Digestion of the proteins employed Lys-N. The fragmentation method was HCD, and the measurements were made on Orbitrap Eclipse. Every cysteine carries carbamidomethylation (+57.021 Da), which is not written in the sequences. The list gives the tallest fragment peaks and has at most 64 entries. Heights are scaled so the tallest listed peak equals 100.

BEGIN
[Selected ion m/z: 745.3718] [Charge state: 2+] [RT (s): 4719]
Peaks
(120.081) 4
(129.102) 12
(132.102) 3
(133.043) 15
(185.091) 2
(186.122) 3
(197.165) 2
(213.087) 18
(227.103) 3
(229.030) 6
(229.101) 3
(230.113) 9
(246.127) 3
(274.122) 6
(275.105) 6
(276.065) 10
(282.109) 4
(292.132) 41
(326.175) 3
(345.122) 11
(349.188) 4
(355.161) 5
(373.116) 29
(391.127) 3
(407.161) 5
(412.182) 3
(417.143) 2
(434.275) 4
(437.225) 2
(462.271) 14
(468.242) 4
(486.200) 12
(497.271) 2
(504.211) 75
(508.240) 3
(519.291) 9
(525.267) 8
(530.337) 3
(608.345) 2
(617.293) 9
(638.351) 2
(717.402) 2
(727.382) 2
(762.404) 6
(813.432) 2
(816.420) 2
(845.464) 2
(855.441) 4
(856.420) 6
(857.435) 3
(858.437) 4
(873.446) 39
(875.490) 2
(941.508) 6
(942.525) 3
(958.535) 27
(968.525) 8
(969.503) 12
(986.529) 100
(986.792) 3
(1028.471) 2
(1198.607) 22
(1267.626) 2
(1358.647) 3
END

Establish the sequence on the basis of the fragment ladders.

The precursor, m/z 745.3718 with charge state 2+, has neutral mass 1488.729 Da.

y ladder (C-terminus first), start = water + proton (19.018):
y1 132.102: +113.084 = L/I
y2 292.132: +160.030 = C(+57.02)
y3 407.161: +115.029 = D
y4 504.211: +97.050 = P
y5 617.293: +113.082 = L/I
y ion 1028.471: +411.178 = an unassigned stretch
Final y -> MH+: 461.27 = an unassigned stretch

Stepping through the b ions from the N-terminus, beginning from a proton (1.007):
b2 186.122: +185.115 = possibly G + K
b3 349.188: +163.066 = Y
b4 462.271: +113.083 = L/I
b5 519.291: +57.020 = G
b ion 873.446: +354.155 = an unassigned stretch
b ion 986.529: +113.083 = L/I
b ion 1198.607: +212.078 = possibly D + P
b ion 1358.647: +160.040 = C(+57.02)
From the final b ion to the full peptide (MH+, water subtracted): 113.08 = L/I

Partial sequence: (185.115 Da)YLG(354.155 Da)LPDCL. L is written for L/I.

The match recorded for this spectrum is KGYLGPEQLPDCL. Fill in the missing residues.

Gap 185.115 -> KG (185.116)
Gap 354.155 -> PEQ (354.154)
Whole peptide: calculated 1488.728 Da, measured 1488.729.

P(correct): 0.99
Assigned peaks: 132.102 (y1); 133.043 (imm. C(cam)); 185.091 (int(PD-CO)); 186.122 (b2); 213.087 (int(PD)); 227.103 (int(PE)); 274.122 (y2-H2O); 276.065 (int(DC)); 292.132 (y2); 349.188 (b3); 355.161 (int(PEQ)); 373.116 (int(PDC)); 407.161 (y3); 412.182 (int(GPEQ)); 434.275 (a4); 437.225 (b8^2); 462.271 (b4); 468.242 (int(PEQL)); 486.200 (y4-H2O); 504.211 (y4); 519.291 (b5); 617.293 (y5); 727.382 (b7-H2O); 855.441 (b8-H2O); 856.420 (b8-NH3); 873.446 (b8); 958.535 (a9); 968.525 (b9-H2O); 969.503 (b9-NH3); 986.529 (b9); 1028.471 (y9); 1198.607 (b11); 1358.647 (b12)